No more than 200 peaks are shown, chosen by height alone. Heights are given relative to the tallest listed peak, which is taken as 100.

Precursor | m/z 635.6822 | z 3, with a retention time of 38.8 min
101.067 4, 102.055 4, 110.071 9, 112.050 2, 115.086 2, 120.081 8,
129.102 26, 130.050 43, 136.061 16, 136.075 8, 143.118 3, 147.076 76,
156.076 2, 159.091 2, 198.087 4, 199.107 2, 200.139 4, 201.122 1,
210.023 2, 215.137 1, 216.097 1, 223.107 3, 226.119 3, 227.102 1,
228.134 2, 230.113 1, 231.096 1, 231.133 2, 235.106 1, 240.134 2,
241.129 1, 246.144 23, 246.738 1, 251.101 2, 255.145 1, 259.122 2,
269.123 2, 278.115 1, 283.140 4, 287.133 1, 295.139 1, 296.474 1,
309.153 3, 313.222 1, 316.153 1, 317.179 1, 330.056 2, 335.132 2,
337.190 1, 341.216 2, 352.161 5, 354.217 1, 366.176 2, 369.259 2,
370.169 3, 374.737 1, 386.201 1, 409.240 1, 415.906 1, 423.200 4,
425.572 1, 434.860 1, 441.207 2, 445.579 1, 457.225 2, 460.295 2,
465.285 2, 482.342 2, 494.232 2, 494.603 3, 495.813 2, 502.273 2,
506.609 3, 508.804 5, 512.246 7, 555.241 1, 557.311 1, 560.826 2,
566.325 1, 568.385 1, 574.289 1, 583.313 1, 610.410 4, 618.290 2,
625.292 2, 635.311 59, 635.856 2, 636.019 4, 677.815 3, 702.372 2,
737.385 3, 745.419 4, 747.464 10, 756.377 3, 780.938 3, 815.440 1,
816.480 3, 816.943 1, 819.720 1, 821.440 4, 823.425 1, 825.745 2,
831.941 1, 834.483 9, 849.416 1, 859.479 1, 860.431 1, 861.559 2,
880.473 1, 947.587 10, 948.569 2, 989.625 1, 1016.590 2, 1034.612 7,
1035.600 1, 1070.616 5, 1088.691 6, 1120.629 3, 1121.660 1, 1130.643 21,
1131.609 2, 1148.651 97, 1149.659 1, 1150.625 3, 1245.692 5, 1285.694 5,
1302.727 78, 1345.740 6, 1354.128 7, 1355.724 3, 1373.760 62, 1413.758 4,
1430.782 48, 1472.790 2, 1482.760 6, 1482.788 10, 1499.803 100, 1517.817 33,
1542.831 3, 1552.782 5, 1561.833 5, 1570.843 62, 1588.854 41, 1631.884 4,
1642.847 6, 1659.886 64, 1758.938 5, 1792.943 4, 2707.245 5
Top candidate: RVLLGAHSLSNPGAGSAAVQ
Match probability: 99%
Alternatives: none in contention
Mods: none | Formula: C81H137N27O26 | Monoisotopic mass: 1904.0228 Da | Error: +1.0 ppm | Residues whose order the peaks leave open: R1-L3, G5-A6
Ions assigned:
- H immonium, 110.071
- b2-NH3²⁺, 120.081
- y1-NH3, 130.050
- y1, 147.076
- int. AGS-H2O, 198.087
- int. SL, 201.122
- int. AGS, 216.097
- int. PGA, 226.119
- y2-H2O, 228.134
- int. SAA, 230.113
- y2, 246.144
- int. NPG, 269.123
- int. PGAG, 283.140
- int. AGSA, 287.133
- y3, 317.179
- b3, 369.259
- int. PGAGS, 370.169
- b8-NH3²⁺, 409.240
- int. PGAGSA, 441.207
- b9-H2O²⁺, 465.285
- b4, 482.342
- b10-H2O²⁺, 508.804
- b6, 610.410
- b7, 747.464
- b8-H2O, 816.480
- b18-H2O²⁺, 821.440
- b8, 834.483
- b9, 947.587
- b10-H2O, 1016.590
- b10, 1034.612
- b11-H2O, 1130.643
- b11-NH3, 1131.609
- b11, 1148.651
- b11 13C, 1149.659
- b12, 1245.692
- b13-NH3, 1285.694
- b13, 1302.727
- b14, 1373.760
- b15-NH3, 1413.758
- b15, 1430.782
- b16-H2O, 1499.803
- b16, 1517.817
- b17-H2O, 1570.843
- b17, 1588.854
- a18, 1631.884
- b18-NH3, 1642.847
- b18, 1659.886
- b19, 1758.938

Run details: The sample under study is from Mus musculus. Recorded for this sample: extract: 80% acetonitrile supernatant, HLB solid phase extraction, reduced and alkylated peptides. Prep note: protease digestion skipped. Mass spectrometer used: Q Exactive.